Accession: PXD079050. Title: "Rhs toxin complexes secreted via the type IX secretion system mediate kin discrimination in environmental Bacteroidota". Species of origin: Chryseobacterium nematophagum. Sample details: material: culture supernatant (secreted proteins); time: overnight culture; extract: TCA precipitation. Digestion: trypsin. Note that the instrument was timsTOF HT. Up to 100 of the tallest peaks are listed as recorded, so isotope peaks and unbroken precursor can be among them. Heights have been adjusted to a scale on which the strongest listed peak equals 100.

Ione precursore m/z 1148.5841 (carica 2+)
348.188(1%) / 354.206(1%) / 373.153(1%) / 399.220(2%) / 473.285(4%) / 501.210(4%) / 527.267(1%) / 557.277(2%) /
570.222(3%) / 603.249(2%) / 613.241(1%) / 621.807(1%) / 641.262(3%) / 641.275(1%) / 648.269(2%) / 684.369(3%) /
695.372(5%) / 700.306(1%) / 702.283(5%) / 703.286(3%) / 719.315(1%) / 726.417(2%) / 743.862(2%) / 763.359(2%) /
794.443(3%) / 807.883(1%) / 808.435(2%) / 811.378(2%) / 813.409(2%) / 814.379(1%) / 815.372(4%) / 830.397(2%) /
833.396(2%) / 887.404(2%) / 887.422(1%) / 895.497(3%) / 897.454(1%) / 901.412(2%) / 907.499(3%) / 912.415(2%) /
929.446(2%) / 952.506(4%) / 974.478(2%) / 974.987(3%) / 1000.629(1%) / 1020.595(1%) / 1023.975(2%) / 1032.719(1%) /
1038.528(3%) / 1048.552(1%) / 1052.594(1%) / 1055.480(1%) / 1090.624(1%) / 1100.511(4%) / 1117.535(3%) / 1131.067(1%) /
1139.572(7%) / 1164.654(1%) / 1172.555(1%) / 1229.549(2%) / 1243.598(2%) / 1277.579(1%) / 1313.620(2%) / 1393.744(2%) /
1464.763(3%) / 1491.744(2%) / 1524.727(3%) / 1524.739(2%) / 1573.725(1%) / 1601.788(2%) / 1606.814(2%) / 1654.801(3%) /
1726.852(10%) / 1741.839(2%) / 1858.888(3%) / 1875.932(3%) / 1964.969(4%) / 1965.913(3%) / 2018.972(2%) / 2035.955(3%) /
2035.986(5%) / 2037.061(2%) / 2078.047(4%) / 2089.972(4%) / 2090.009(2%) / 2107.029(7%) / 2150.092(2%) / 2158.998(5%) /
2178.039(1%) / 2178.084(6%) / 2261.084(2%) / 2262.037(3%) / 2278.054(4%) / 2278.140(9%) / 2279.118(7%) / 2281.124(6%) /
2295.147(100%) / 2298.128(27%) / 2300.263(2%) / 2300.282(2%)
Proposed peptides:
1) NSGNQFAIANDIVGTVSLFNSK [high]
Monoisotopic mass: 2295.1495 Da
Mass error: +1.8 ppm
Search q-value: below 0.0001
Order not fixed by the main ion series: N1-N4, N10-D11, I12-V13, S17-F19, N20-S21
Peak labels:
348.188	y(3)+
373.153	b(4)+
501.210	b(5)+
648.269	b(6)+
695.372	y(6)+
702.283	b(7)-NH3+
703.286	b(7)-NH3+ M+1
719.315	b(7)+
794.443	y(7)+
814.379	b(8)-H2O+
815.372	b(8)-NH3+
895.497	y(8)+
952.506	y(9)+
1139.572	p-H2O++
1164.654	y(11)+
1393.744	y(13)+
1464.763	y(14)+
1601.788	b(16)+
2078.047	y(20)-NH3+
2150.092	b(21)+